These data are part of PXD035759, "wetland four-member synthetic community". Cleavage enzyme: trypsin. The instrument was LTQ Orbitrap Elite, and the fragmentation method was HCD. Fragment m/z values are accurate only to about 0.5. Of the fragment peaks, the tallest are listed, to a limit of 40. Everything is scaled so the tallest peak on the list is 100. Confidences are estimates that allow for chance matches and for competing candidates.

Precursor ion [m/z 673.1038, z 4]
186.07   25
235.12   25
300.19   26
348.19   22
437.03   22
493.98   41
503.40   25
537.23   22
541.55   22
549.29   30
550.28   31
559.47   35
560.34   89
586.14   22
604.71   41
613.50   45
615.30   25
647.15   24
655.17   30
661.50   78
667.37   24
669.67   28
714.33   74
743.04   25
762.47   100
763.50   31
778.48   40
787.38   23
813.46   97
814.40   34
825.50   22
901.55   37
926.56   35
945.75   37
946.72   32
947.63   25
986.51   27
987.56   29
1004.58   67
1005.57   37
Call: YNHEAVVLNGQIYAIGGQTTGAATLK
Chance of being right: 99%
Close rivals: none
Formula: C119H189N33O38 | Intensity explained: 62% | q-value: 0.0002 | Residues whose order the peaks leave open: Y1-A5, I12-A14, G16-Q18, A22-K26
Assigned peaks:
| m/z | ion |
|---|---|
| 762.47 | y8 |
| 813.46 | b7 |
| 560.34 | y6 |
| 661.50 | y7 |
| 714.33 | b6 |
| 1004.58 | y11 |
| 613.50 | b11++ |
| 1005.57 | y11 M+1 |
| 926.56 | b8 |
| 559.47 | y12++ |
| 814.40 | b7 M+1 |
| 763.50 | y8 M+1 |
| 549.29 | b10++ |
| 987.56 | y11-NH3 |
| 986.51 | y11-H2O |
| 615.30 | b5 |
| 503.40 | y5 |
| 667.37 | y14-H2O++ |
| 787.38 | b14++ |
| 825.50 | y17++ |